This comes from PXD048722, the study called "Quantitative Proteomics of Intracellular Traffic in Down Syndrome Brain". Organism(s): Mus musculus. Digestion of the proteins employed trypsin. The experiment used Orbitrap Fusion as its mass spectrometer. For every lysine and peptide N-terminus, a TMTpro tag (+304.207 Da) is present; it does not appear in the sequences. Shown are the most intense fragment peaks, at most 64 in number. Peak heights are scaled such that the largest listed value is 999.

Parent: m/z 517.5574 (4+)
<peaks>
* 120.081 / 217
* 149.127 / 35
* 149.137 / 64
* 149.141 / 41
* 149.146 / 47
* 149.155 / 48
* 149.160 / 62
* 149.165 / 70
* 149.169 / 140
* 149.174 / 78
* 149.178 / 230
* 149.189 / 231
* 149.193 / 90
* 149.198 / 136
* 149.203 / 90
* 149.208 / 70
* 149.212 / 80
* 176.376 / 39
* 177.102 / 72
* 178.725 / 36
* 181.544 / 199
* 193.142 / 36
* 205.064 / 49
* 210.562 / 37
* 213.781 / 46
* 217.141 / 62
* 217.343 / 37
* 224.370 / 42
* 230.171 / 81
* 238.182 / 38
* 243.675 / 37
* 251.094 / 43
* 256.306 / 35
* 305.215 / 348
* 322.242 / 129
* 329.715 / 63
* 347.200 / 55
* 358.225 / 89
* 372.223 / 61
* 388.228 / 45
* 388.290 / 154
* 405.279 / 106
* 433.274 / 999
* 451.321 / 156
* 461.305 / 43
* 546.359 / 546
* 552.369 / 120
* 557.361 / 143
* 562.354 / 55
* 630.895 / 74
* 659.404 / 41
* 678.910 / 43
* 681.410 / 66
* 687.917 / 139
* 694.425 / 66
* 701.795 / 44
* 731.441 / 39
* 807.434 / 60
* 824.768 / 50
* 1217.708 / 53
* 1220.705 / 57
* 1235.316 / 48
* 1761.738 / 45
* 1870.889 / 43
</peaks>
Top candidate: QIM(ox)GGFKETK (secure)
Chemical formula: C74[13C]21H158N16[15N]6O25S | Theoretical neutral mass: 2066.2016 Da | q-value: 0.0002 | Source protein: Protein kinase C and casein kinase substrate in neurons protein 1 (Pacsin1, Q61644) | Precursor neutral mass: 2066.200 Da
Annotated peaks: 120.081 imm F; 205.064 internal M(ox)G; 305.215 whole tag; 405.279 a(1); 433.274 b(1); 451.321 y(1); 546.359 b(2); 552.369 y(2); 557.361 y(4)++; 562.354 internal KE; 630.895 y(5)++; 659.404 y(6)++; 678.910 y(7)-H2O++; 681.410 y(3); 687.917 y(7)++; 694.425 internal GGFK; 807.434 b(5)